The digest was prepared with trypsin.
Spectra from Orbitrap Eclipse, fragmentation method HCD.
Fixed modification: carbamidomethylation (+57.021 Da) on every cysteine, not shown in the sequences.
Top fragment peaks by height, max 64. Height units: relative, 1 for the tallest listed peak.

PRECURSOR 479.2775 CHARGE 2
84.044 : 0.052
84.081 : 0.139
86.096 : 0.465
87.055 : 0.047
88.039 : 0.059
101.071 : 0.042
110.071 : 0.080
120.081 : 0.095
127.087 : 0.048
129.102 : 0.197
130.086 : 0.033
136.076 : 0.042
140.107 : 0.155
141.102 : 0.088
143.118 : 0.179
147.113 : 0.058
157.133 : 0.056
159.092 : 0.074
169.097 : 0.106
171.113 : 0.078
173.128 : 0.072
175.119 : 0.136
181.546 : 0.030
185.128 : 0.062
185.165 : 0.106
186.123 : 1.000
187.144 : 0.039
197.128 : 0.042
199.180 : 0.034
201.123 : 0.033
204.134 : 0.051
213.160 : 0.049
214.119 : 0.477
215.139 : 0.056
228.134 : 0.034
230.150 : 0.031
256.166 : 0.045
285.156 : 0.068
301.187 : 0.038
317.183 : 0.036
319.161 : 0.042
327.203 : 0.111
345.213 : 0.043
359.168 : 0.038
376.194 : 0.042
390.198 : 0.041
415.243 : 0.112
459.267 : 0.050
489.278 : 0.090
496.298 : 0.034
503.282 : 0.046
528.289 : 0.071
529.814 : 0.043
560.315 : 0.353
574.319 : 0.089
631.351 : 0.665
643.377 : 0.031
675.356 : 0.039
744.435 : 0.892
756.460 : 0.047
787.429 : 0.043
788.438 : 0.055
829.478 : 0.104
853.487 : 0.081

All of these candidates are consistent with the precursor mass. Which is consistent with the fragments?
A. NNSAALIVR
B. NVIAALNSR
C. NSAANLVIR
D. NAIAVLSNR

NVIAALNSR, option B.

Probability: 99%
Fragment matches: {"186.123": "a(2)", "744.435": "y(7)", "631.351": "y(6)", "214.119": "b(2)", "86.096": "imm(L/I)", "560.315": "y(5)", "175.119": "y(1)", "327.203": "b(3)", "185.165": "internal VI-CO", "489.278": "y(4)", "185.128": "internal IA", "157.133": "internal IA-CO", "213.160": "internal VI", "87.055": "a(1)", "256.166": "internal IAA", "376.194": "y(3)", "359.168": "y(3)-NH3", "228.134": "internal LN"}